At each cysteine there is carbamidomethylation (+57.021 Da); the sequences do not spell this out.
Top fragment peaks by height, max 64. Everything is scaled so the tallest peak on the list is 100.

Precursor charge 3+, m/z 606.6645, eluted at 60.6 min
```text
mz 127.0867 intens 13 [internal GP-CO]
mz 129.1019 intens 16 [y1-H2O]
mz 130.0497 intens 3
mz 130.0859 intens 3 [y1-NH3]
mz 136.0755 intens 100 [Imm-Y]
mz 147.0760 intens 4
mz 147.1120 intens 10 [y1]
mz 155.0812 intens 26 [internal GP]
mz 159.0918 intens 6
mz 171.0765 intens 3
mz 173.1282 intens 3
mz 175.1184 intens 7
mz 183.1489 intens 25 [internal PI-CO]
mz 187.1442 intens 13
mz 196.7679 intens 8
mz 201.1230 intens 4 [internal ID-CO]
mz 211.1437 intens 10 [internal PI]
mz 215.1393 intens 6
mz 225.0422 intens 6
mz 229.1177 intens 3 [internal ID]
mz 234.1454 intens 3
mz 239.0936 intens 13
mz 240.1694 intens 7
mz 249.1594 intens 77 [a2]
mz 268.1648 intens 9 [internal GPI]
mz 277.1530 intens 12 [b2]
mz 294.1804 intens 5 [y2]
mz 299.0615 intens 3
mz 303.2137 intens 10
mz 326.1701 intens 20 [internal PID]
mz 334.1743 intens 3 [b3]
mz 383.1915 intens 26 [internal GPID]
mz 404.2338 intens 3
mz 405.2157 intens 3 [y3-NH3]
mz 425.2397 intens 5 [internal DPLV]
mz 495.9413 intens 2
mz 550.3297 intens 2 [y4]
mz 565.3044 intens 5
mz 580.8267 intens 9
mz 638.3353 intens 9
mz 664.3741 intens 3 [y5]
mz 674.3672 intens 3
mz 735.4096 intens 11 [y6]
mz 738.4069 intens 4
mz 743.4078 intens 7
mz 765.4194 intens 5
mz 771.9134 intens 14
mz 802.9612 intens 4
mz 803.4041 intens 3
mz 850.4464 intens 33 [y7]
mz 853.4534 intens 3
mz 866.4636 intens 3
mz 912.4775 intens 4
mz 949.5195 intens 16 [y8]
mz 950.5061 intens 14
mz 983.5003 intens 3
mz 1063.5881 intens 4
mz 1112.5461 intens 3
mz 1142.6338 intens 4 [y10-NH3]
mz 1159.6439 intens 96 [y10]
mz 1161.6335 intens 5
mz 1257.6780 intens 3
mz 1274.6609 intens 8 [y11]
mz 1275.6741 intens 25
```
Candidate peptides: {"LYGPIDPLVDANKQFK": "near certain, 99%"}
Modified residues: none | Molecular formula: C85H132N20O24 | Calculated monoisotopic mass: 1816.9723 Da | Precursor mass error: -0.4 ppm | Intensity explained: 70% | Bond coverage: 11 of 15 | Protein: Presequence protease, mitochondrial (SMACR_03968, A0A8S9A362) | Species: Sordaria macrospora | Measured neutral mass: 1816.972 Da | Order taken from the database: L1-Y2, P4-I5, P7-L8, K13-Q14

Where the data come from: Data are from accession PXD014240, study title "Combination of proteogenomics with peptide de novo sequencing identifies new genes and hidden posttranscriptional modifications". Organism(s): Sordaria macrospora. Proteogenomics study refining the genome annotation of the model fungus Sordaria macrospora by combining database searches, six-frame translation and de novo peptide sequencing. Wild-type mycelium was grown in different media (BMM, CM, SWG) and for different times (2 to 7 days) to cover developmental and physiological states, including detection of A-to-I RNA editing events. The sample: strain: R19027 (wild type); genotype: wild type; genome: PRJNA391581; material: mycelium; time: 7 days; medium: BMM liquid medium; method: trypsin digestion, pH 8. Proteins were subjected to digestion with trypsin.